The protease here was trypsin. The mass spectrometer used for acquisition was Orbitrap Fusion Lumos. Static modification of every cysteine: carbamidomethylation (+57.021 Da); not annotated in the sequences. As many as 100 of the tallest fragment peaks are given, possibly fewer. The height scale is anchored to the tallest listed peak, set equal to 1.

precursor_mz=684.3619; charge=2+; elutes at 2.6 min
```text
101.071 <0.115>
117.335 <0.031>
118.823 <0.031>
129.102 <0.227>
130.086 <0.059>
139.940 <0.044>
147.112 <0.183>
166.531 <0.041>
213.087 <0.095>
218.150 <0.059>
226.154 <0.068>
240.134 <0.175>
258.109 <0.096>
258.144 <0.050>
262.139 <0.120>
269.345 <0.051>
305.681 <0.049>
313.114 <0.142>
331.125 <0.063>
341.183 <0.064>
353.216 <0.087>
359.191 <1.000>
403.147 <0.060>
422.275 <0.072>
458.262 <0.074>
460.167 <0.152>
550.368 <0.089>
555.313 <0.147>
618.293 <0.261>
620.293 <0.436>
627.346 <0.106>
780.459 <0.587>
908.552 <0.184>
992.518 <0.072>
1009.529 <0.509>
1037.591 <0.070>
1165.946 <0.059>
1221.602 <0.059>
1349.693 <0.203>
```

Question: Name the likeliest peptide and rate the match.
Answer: {"DSQEKPKPVPDK": "99%"}

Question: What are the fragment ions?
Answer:
* 101.071 = immonium Q
* 129.102 = y1-H2O
* 130.086 = y1-NH3
* 147.112 = y1
* 213.087 = internal PD
* 226.154 = internal KP
* 240.134 = internal EK-H2O
* 258.109 = internal QE
* 258.144 = internal EK
* 262.139 = y2
* 313.114 = b3-H2O
* 331.125 = b3
* 341.183 = y3-H2O
* 359.191 = y3
* 422.275 = internal PKPV
* 458.262 = y4
* 460.167 = b4
* 555.313 = y5
* 780.459 = y7
* 908.552 = y8
* 1009.529 = b9
* 1037.591 = y9
* 1221.602 = b11